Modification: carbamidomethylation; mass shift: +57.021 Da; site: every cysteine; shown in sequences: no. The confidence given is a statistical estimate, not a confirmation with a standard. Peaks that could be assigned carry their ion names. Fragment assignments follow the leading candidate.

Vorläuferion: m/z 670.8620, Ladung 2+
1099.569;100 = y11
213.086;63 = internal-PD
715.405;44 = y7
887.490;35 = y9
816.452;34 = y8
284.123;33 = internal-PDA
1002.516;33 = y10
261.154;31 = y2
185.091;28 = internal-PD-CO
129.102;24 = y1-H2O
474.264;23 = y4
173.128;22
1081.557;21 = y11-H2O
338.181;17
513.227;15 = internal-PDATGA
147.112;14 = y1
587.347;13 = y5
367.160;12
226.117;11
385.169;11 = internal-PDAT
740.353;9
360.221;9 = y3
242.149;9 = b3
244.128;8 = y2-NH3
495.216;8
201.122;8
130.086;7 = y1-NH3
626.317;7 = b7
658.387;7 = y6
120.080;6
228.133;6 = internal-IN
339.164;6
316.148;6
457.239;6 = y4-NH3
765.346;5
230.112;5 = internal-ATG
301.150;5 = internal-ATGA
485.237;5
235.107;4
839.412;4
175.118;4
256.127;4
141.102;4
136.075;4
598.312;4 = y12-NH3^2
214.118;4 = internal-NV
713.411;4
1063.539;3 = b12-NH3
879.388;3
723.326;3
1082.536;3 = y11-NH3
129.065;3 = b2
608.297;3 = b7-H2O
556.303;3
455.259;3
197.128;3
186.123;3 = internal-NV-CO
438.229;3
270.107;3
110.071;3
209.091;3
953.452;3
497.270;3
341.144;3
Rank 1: AGIPDATGAINVNK
Confidence: high
Alternatives: none
Mods: none | Molecular formula: C57H97N17O20 | Calculated monoisotopic mass: 1339.7096 Da | Precursor mass error: -0.1 ppm | Matched intensity: 78% | Neutral mass: 1339.709 Da

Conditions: Peptides were generated by digestion with trypsin. Data acquired on Q Exactive. Note that fragments of known charge are reported as if singly charged.